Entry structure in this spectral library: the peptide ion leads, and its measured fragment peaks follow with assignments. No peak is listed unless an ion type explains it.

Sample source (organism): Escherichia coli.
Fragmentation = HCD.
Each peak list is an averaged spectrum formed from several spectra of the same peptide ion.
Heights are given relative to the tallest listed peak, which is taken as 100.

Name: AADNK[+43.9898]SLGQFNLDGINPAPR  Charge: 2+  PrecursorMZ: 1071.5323
143.081 5 b2+
175.119 20 y1+
230.077 7 internal DN
255.146 8 y2-NH3+
272.171 45 y2+
372.150 15 b4+
440.262 87 y4+
526.227 21 b5-H2O+
554.306 64 y5+
613.258 9 b6-H2O+
724.410 100 y7+
783.359 7 b8-H2O+
839.439 31 y8+
840.429 9 y8+ isotope
952.530 18 y9+
1049.533 17 y10-NH3+
1066.566 36 y10+
1213.634 54 y11+
1341.689 20 y12+
1398.709 90 y13+
1511.799 30 y14+
1581.819 7 y15-NH3+
1598.830 42 y15+
Chance of being right: 0.99